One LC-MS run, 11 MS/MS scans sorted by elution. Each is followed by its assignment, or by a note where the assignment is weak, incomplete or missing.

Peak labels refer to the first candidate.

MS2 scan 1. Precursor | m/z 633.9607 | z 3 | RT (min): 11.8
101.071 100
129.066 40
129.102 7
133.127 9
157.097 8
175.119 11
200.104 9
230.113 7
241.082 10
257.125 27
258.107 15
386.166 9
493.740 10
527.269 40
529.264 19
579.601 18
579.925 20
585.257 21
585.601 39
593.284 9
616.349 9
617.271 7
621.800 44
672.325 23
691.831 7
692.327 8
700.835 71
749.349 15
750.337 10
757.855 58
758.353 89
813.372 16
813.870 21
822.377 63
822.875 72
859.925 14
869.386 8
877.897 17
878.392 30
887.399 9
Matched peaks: y1 at 175.119; y5 at 527.269; y9++ at 493.740; y10++ at 529.264; y11++ at 593.284; y12++ at 621.800; y13++ at 672.325; y14++ at 700.835; y15++ at 757.855; y16++ at 822.377; b2 at 129.066; b3 at 257.125; b4 at 386.166; y14-H2O++ at 691.831; y14-NH3++ at 692.327; y15-NH3++ at 749.349; y16-H2O++ at 813.372; y16-NH3++ at 813.870; y17-NH3++ at 877.897; a2 at 101.071; int. AQ at 200.104; int. QE-CO at 230.113; int. QE at 258.107; y15++ M+1 at 758.353; y16++ M+1 at 822.875; y17-NH3++ M+1 at 878.392
Candidate peptides:
1. GAQENGTGQATSRN[Deamidated]GHSAR - 0.99
Theoretical neutral mass: 1898.8579 Da; Precursor error: +1.2 ppm; Matched intensity: 81%; Precursor neutral mass: 1898.860 Da; Residues whose order the peaks leave open: G1-A2, T11-N14, G15-A18

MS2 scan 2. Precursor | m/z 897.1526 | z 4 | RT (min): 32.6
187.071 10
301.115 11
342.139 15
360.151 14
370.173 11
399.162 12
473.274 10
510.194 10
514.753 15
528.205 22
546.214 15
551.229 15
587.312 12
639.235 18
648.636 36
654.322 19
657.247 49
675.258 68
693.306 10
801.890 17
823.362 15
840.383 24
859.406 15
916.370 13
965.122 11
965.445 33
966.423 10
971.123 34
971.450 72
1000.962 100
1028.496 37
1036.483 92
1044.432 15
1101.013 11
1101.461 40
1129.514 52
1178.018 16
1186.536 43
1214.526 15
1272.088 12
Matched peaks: y5 at 473.274; y6 at 587.312; y10 at 1028.496; y10++ at 514.753; y15++ at 801.890; y16++ at 859.406; y18+++ at 648.636; y19++ at 1000.962; y20++ at 1036.483; y21++ at 1101.013; y22++ at 1129.514; y23++ at 1186.536; y29+++ at 971.123; b5 at 360.151; b7 at 546.214; b8 at 675.258; b11 at 916.370; b12 at 1044.432; b13 at 1101.461; b14 at 1214.526; y23-NH3++ at 1178.018; b5-H2O at 342.139; b6-H2O at 399.162; b7-H2O at 528.205; b8-H2O at 657.247; int. GE at 187.071; int. NGE at 301.115; int. PGSQ at 370.173; y29+++ M+1 at 971.450
Candidate peptides:
1. SGGGTGEEPGSQGLNGEAGPEDSTRETPSQENGPTAK - 0.90
Theoretical neutral mass: 3584.5735 Da; Precursor error: +2.2 ppm; Matched intensity: 83%; Precursor neutral mass: 3584.581 Da; Residues whose order the peaks leave open: S1-T5, G6-E7, P9-S11, P20-E21, S23-T27, P28-E31, G33-K37

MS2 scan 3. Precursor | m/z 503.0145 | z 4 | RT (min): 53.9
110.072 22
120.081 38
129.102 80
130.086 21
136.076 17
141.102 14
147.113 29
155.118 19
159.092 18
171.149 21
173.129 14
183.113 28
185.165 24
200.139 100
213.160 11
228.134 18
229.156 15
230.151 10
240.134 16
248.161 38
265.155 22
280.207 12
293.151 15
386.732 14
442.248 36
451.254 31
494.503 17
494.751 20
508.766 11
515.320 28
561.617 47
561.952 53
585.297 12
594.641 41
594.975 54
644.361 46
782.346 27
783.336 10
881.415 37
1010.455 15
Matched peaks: y1 at 147.113; y2 at 248.161; y5 at 515.320; y6 at 644.361; y7++ at 386.732; y8++ at 451.254; y9++ at 508.766; y14+++ at 561.617; y15+++ at 594.641; b2 at 228.134; y1-H2O at 129.102; y1-NH3 at 130.086; y2-H2O at 230.151; y8-H2O++ at 442.248; a2 at 200.139; int. LV-CO at 185.165; int. LV at 213.160; imm F at 120.081; y14+++ M+1 at 561.952; y15+++ M+1 at 594.975
Candidate peptides:
1. NLVFRDFTDEKEGPITK - 0.99
Theoretical neutral mass: 2008.0266 Da; Precursor error: +1.2 ppm; Matched intensity: 66%; Precursor neutral mass: 2008.029 Da; Residues whose order the peaks leave open: N1-L2, F4-T8, G13-I15

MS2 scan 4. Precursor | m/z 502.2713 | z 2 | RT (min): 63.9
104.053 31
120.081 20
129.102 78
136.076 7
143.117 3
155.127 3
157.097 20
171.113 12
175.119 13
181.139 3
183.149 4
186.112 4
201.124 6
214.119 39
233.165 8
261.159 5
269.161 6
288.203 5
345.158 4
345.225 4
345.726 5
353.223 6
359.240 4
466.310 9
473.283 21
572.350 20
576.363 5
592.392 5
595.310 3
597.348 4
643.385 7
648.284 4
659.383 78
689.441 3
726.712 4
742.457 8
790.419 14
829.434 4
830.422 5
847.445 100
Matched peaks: y1 at 175.119; y2 at 288.203; y3 at 359.240; y4 at 473.283; y5 at 572.350; y6 at 659.383; y7 at 790.419; y8 at 847.445; b1 at 157.097; b2 at 214.119; b3 at 345.158; y8-NH3 at 830.422; a1 at 129.102; imm M at 104.053
Candidate peptides:
1. [Carbamyl]-IGMSVNAIR - 0.99
Theoretical neutral mass: 1002.5280 Da; Precursor error: -0.0 ppm; Matched intensity: 74%; Precursor neutral mass: 1002.528 Da; Residues whose order the peaks leave open: none

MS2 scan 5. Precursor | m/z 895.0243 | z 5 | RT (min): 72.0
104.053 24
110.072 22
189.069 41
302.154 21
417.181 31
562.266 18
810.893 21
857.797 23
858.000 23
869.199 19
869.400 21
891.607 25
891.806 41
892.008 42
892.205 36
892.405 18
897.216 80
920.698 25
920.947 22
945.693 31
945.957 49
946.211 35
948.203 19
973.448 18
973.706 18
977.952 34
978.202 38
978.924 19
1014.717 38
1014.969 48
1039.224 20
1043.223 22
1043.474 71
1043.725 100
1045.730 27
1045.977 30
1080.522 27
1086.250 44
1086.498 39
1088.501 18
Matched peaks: y29+++ at 1080.522; b2 at 189.069; b3 at 302.154; b4 at 417.181; imm M at 104.053; imm H at 110.072
Candidate peptides:
1. MGIDFETGMHIPHSLAGDEATHHTEDAAEEERLVLLENQK - 0.60
Precursor neutral mass: 4470.085 Da

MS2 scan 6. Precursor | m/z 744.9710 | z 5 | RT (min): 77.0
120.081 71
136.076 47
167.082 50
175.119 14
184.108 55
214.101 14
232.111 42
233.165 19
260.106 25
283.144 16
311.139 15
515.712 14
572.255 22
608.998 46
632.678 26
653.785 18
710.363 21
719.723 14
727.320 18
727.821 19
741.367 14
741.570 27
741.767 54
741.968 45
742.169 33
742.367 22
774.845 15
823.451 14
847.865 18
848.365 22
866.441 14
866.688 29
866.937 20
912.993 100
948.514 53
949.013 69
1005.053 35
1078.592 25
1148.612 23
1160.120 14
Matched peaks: y1 at 175.119; y5 at 710.363; y6 at 823.451; y9 at 1148.612; y16++ at 912.993; y16+++ at 608.998; y17++ at 948.514; y17+++ at 632.678; y18++ at 1005.053; y19++ at 1078.592; y20++ at 1160.120; b2 at 260.106; b13-H2O++ at 847.865; b13-NH3++ at 848.365; a2 at 232.111; prec-H2O^5 at 741.367; prec-NH3^5 at 741.570; int. YF-CO at 283.144; int. YF at 311.139; imm F at 120.081; imm Y at 136.076; prec-NH3^5 M+1 at 741.767; prec-NH3^5 M+2 at 741.968; prec-NH3^5 M+3 at 742.169; y17++ M+1 at 949.013
Candidate peptides:
1. QMPDNRVQC[Carbamidomethyl]C[Carbamidomethyl]LYFIAPSGHGLKPLDIEFMKR - 0.90
Theoretical neutral mass: 3719.8197 Da; Precursor error: -0.3 ppm; Matched intensity: 72%; Precursor neutral mass: 3719.819 Da; Residues whose order the peaks leave open: Q1-M2, P3-L11, P16-K22, P23-D25, E27-K30

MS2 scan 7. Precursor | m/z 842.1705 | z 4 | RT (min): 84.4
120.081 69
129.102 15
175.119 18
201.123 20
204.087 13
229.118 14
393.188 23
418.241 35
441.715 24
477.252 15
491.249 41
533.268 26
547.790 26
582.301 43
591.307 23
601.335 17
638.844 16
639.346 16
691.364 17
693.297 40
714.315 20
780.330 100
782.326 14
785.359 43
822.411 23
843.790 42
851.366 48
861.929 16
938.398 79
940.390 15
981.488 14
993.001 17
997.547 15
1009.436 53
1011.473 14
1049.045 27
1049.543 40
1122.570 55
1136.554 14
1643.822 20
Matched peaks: y1 at 175.119; y4 at 418.241; y5 at 533.268; y6 at 693.297; y7 at 780.330; y8 at 851.366; y9 at 938.398; y10 at 1009.436; y16++ at 861.929; y21++ at 1136.554; b7++ at 393.188; b8++ at 441.715; b9 at 981.488; b9++ at 491.249; b10++ at 547.790; b11++ at 591.307; b13++ at 691.364; b15 at 1643.822; b15++ at 822.411; b19++ at 1049.045; b20++ at 1122.570; b11-H2O++ at 582.301; b12-H2O++ at 638.844; int. LS at 201.123; int. DI at 229.118; int. PKDIF at 601.335; imm F at 120.081; b12-H2O++ M+1 at 639.346; b19++ M+1 at 1049.543
Candidate peptides:
1. TFRGHDAPVLSLSFDPKDIFLASASC[Carbamidomethyl]DGSVR - 0.99
Theoretical neutral mass: 3364.6510 Da; Precursor error: +0.6 ppm; Matched intensity: 81%; Precursor neutral mass: 3364.653 Da; Residues whose order the peaks leave open: T1-A7, L12-S13, F14-D15, P16-I19, G28-V30

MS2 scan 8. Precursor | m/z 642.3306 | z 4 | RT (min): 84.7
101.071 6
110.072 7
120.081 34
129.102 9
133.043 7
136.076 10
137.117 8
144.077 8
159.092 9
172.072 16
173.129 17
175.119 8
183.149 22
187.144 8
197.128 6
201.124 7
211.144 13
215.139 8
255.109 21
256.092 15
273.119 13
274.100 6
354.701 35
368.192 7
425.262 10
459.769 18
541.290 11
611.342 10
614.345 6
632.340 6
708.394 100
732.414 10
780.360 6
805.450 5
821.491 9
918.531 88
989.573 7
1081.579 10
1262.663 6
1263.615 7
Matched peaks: y1 at 175.119; y3 at 425.262; y4 at 611.342; y5 at 708.394; y5++ at 354.701; y7 at 918.531; y7++ at 459.769; y8 at 989.573; y11 at 1262.663; b2 at 172.072; b3 at 273.119; b3-H2O at 255.109; b3-NH3 at 256.092; b4-H2O at 368.192; b14-H2O++ at 780.360; a2 at 144.077; int. PL-CO at 183.149; int. TL-CO at 187.144; int. TL-H2O at 197.128; int. PL at 211.144; int. TL at 215.139; imm Q at 101.071; imm H at 110.072; imm F at 120.081; imm C(cam) at 133.043; imm W at 159.092
Candidate peptides:
1. NGTLFDRLQC[Carbamidomethyl]VGDTAPLPWHIR - 0.90
Theoretical neutral mass: 2565.2911 Da; Precursor error: +0.9 ppm; Matched intensity: 80%; Precursor neutral mass: 2565.293 Da; Residues whose order the peaks leave open: N1-G2, L4-V11, G12-T14, P16-L17, H20-I21

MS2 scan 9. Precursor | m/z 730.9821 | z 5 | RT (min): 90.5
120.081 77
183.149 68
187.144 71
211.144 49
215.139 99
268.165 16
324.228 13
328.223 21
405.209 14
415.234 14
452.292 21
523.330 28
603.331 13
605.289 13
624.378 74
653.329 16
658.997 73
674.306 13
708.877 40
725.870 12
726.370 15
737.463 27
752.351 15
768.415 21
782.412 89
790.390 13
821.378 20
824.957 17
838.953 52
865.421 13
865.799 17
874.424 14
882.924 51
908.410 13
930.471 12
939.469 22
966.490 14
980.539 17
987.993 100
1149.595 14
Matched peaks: y4 at 405.209; y6 at 605.289; y7 at 752.351; y9 at 966.490; y17++ at 882.924; y18++ at 939.469; y19++ at 987.993; y19+++ at 658.997; b6 at 674.306; b7 at 821.378; b8 at 908.410; b10 at 1149.595; b13++ at 708.877; b14++ at 782.412; b15++ at 838.953; int. IP-CO at 183.149; int. TL-CO at 187.144; int. IP at 211.144; int. TL at 215.139; int. PIG at 268.165; int. IPI at 324.228; int. PIGF at 415.234; imm F at 120.081
Candidate peptides:
1. RTDEATFSKIPIGFIPLGETSSLSHTLFAESGNK - 0.90
Theoretical neutral mass: 3649.8628 Da; Precursor error: +3.1 ppm; Matched intensity: 73%; Precursor neutral mass: 3649.874 Da; Residues whose order the peaks leave open: R1-T6, K9-I10, P11-G13, G18-H25, T26-L27, A29-E30, S31-K34

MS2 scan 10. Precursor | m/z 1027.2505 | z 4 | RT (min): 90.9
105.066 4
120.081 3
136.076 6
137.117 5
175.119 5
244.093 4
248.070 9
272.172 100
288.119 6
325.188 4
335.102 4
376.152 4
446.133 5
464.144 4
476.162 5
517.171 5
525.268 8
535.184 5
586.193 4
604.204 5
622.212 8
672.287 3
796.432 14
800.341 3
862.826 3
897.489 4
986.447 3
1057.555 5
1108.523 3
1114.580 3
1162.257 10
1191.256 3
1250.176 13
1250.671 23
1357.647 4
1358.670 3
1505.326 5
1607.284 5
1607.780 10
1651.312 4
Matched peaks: y1 at 175.119; y2 at 272.172; y7 at 796.432; y8 at 897.489; y13 at 1357.647; y23++ at 1250.176; y28++ at 1505.326; y32+++ at 1162.257; y33+++ at 1191.256; b2 at 248.070; b3 at 335.102; b4 at 464.144; b5 at 535.184; b6 at 622.212; b4-H2O at 446.133; b5-H2O at 517.171; b6-H2O at 604.204; int. SEA at 288.119; int. PVQ at 325.188; int. PSMC[Carbamidomethyl] at 476.162; int. PPSKD at 525.268; int. PSMC[Carbamidomethyl]PV at 672.287; imm F at 120.081; y23++ M+1 at 1250.671
Candidate peptides:
1. SC[Carbamidomethyl]SEASPSMC[Carbamidomethyl]PVQSVPTTVFKEILLGC[Carbamidomethyl]TAATPPSKDPR - 0.90
Theoretical neutral mass: 4104.9629 Da; Precursor error: +2.4 ppm; Matched intensity: 79%; Precursor neutral mass: 4104.973 Da; Residues whose order the peaks leave open: S1-C2, P7-C10, P11-V15, P16-L25, G26-A30, P32-D36

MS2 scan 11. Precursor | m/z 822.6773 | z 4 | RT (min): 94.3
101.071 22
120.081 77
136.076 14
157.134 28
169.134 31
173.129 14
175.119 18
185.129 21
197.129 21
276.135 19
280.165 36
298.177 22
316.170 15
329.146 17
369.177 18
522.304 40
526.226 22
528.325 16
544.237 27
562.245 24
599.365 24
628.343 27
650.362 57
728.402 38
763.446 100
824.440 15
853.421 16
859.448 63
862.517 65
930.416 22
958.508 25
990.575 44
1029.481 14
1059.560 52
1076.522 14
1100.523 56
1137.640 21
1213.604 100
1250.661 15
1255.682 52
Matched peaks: y1 at 175.119; y4 at 522.304; y5 at 650.362; y6 at 763.446; y7 at 862.517; y8 at 990.575; y9 at 1137.640; y22++ at 1250.661; b6 at 562.245; b10 at 930.416; b4-H2O at 329.146; b6-H2O at 544.237; int. QF at 276.135; int. PEAA at 369.177; imm Q at 101.071; imm F at 120.081
Candidate peptides:
1. SGTTSQPEAAPTQAKPLPMEQFQVIQSFLR - 0.90
Theoretical neutral mass: 3286.6656 Da; Precursor error: +4.4 ppm; Matched intensity: 44%; Precursor neutral mass: 3286.680 Da; Residues whose order the peaks leave open: S1-Q6, P7-E8, P11-Q21, S27-L29

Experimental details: Species sampled: Homo sapiens. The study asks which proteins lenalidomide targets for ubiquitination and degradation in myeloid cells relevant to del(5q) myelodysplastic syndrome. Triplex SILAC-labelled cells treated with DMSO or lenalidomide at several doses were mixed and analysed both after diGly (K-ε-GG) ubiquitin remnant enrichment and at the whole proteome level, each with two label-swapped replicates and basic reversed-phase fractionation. Sample details: extract: whole proteome; method: triplex SILAC (light/medium/heavy), basic reversed-phase fractionation, Q Exactive; silac mix: light DMSO, medium lenalidomide 1 uM, heavy lenalidomide 10 uM; fraction: 05. Digested with trypsin. MS2 fragmentation method: HCD.